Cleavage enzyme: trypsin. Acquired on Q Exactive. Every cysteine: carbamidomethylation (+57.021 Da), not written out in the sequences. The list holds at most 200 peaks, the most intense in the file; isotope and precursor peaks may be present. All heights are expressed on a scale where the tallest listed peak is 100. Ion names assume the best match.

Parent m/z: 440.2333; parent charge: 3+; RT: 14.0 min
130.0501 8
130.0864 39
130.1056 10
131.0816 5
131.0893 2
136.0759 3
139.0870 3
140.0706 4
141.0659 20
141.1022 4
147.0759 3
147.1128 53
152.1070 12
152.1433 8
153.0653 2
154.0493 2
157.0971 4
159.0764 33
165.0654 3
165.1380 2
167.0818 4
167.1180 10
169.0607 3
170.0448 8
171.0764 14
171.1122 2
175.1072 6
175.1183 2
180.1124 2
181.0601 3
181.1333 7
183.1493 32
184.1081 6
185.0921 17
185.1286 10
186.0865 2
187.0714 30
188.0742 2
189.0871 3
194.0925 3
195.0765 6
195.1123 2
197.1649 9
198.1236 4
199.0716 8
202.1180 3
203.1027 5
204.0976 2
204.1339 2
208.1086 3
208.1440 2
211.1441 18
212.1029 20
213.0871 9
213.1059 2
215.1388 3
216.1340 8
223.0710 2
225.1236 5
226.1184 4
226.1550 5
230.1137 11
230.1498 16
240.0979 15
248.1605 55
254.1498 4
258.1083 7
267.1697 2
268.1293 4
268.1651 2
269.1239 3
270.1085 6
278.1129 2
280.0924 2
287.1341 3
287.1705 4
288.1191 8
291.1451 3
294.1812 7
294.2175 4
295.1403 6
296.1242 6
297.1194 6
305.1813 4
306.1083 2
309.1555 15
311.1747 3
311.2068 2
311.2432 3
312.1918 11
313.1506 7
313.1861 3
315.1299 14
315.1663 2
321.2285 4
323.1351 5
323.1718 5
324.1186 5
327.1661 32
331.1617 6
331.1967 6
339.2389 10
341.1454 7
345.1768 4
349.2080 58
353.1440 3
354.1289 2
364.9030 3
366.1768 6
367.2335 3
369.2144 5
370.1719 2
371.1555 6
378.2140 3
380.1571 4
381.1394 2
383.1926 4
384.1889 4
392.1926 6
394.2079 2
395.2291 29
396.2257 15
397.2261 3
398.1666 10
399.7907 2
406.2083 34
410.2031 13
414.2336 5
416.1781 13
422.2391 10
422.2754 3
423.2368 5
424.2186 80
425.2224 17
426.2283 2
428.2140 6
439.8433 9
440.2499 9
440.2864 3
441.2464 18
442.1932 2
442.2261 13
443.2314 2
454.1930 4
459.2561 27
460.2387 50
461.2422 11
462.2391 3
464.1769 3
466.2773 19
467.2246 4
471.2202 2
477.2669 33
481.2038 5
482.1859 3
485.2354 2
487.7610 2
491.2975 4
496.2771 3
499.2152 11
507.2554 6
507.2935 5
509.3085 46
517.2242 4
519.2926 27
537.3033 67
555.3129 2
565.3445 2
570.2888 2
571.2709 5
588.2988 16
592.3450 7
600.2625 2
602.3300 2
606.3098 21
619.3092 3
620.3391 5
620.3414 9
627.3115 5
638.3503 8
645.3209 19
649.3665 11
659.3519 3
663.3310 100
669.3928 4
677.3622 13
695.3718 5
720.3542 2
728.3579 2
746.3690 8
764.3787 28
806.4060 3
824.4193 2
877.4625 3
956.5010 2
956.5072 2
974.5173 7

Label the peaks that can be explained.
[(663.33, "y6+"), (424.22, "b4-H2O+"), (537.30, "b5-H2O+"), (349.21, "y3+"), (248.16, "y2+"), (147.11, "y1+"), (460.24, "y4-NH3+"), (130.09, "y1-NH3+"), (159.08, "internal-TG"), (477.27, "y4+"), (183.15, "internal-PL-CO"), (327.17, "b3-H2O+"), (187.07, "internal-GE"), (764.38, "y7+"), (459.26, "y4-H2O+"), (606.31, "y5+"), (141.07, "internal-TG-H2O"), (212.10, "internal-QT-H2O"), (645.32, "y6-H2O+"), (211.14, "internal-PL"), (185.09, "internal-TT-H2O"), (425.22, "b4-H2O+ iso1"), (230.15, "y2-H2O+"), (588.30, "y5-H2O+"), (240.10, "internal-EQ-H2O"), (315.13, "internal-GEQ"), (442.23, "b4+"), (416.18, "internal-TGEQ"), (461.24, "y4-NH3+ iso1"), (230.11, "internal-QT"), (312.19, "internal-PLT"), (339.24, "internal-KPL"), (638.35, "b6-H2O+"), (746.37, "y7-H2O+"), (288.12, "internal-TGE"), (216.13, "internal-SK"), (199.07, "b2-H2O+"), (294.18, "internal-PLT-H2O"), (258.11, "internal-EQ"), (974.52, "y9+"), (313.15, "internal-QTT-H2O"), (175.11, "y3++"), (297.12, "internal-GEQ-H2O"), (270.11, "internal-TGE-H2O"), (331.16, "internal-QTT"), (331.20, "y3-H2O+"), (203.10, "internal-TT"), (369.21, "internal-PLTG"), (695.37, "b7-H2O+"), (226.16, "internal-KP"), (131.08, "internal-TG-CO"), (414.23, "a4+"), (198.12, "internal-SK-H2O"), (345.18, "b3+"), (313.19, "internal-SKP"), (440.29, "internal-KPLT"), (189.09, "a2+"), (169.06, "internal-GE-H2O"), (877.46, "y8+"), (202.12, "internal-QT-CO"), (215.14, "internal-LT"), (443.23, "b4+ iso1"), (131.09, "y1-NH3+ iso1"), (426.23, "b4-H2O+ iso2"), (824.42, "b8-H2O+"), (487.76, "y9++"), (188.07, "internal-GE iso1"), (213.11, "internal-QT-H2O iso1"), (555.31, "b5+"), (956.51, "y9-H2O+")]

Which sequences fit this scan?
ESKPLTGEQTTK (firm)

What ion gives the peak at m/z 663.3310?
The ion at m/z 663.3310 is y6+, corresponding to the last 6 residues (GEQTTK), charge 1+.

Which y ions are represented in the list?
y1, y2, y3, y4, y5, y6, y7, y8 and y9.